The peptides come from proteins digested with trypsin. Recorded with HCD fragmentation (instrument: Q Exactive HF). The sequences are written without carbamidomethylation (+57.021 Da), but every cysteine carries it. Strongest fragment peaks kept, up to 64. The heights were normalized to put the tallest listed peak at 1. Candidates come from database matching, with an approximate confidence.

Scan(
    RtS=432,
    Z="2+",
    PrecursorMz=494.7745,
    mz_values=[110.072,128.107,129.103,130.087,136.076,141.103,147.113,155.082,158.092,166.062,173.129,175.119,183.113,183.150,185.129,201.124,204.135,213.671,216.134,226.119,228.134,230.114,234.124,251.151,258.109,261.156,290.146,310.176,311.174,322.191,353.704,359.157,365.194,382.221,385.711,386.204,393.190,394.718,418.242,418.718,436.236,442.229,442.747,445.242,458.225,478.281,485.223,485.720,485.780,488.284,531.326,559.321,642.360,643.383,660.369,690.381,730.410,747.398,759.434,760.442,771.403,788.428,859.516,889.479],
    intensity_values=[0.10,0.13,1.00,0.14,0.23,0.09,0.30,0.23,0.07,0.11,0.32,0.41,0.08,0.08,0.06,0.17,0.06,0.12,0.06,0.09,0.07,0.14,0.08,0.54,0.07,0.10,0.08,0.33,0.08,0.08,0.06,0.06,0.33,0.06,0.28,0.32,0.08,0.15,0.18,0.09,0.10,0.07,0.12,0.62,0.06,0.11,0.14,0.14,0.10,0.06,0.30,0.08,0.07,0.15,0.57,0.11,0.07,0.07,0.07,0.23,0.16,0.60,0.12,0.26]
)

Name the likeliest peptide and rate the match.
VTQELKDR
P(correct): 0.99

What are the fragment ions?
158.092 y1-NH3
173.129 a2
175.119 y1
183.113 b2-H2O
201.124 b2
230.114 int. TQ
258.109 int. QE
290.146 y2
311.174 b3-H2O
359.157 int. TQE
385.711 y6-H2O²⁺
386.204 y6-NH3²⁺
394.718 y6²⁺
418.242 y3
436.236 y7-H2O²⁺
445.242 y7²⁺
458.225 b4
531.326 y4
642.360 y5-H2O
660.369 y5
771.403 y6-NH3
788.428 y6
889.479 y7

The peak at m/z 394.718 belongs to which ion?
mz=394.718; ion=y6²⁺; description=the last 6 residues (QELKDR), charge 2+